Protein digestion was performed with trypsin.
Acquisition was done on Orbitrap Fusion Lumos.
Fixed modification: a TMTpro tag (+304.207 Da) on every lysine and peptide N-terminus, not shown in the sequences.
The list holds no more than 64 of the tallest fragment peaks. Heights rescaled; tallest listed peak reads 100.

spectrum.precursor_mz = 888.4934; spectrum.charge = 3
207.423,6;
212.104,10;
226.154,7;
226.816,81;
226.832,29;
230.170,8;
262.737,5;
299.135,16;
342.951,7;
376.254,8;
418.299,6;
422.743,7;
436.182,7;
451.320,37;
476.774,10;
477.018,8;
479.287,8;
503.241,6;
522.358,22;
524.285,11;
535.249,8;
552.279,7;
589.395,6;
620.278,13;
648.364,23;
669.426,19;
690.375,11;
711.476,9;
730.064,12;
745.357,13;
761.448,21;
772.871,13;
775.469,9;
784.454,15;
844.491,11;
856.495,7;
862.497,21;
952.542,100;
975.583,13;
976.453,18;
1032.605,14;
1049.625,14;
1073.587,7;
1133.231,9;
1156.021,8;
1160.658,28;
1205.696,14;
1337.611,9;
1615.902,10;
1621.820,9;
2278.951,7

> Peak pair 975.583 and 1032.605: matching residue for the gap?
That is a gap of 57.022, so it matches glycine (G) (residue mass 57.021).

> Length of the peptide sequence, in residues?
It has 22 residues.

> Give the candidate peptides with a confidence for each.
AGSGALTLGQPNSPGVPADFAK, 99%

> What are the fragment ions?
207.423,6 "?";
212.104,10 "int PN";
226.154,7 "?";
226.816,81 "?";
226.832,29 "?";
230.170,8 "?";
262.737,5 "?";
299.135,16 "int PNS";
342.951,7 "?";
376.254,8 "b1";
418.299,6 "?";
422.743,7 "?";
436.182,7 "?";
451.320,37 "y1";
476.774,10 "y6^2";
477.018,8 "?";
479.287,8 "?";
503.241,6 "?";
522.358,22 "y2";
524.285,11 "?";
535.249,8 "?";
552.279,7 "int PNSPGV";
589.395,6 "?";
620.278,13 "?";
648.364,23 "b5";
669.426,19 "y3";
690.375,11 "?";
711.476,9 "?";
730.064,12 "?";
745.357,13 "?";
761.448,21 "b6";
772.871,13 "?";
775.469,9 "?";
784.454,15 "y4";
844.491,11 "b7-H2O";
856.495,7 "?";
862.497,21 "b7";
952.542,100 "y6";
975.583,13 "b8";
976.453,18 "?";
1032.605,14 "b9";
1049.625,14 "?";
1073.587,7 "?";
1133.231,9 "?";
1156.021,8 "?";
1160.658,28 "b10";
1205.696,14 "y9";
1337.611,9 "?";
1615.902,10 "?";
1621.820,9 "?";
2278.951,7 "?"

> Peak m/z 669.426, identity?
That peak, m/z 669.426, is y3: the last 3 residues (FAK), charge 1+.

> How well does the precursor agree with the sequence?
Expected m/z 888.4931; deviation +0.3 ppm.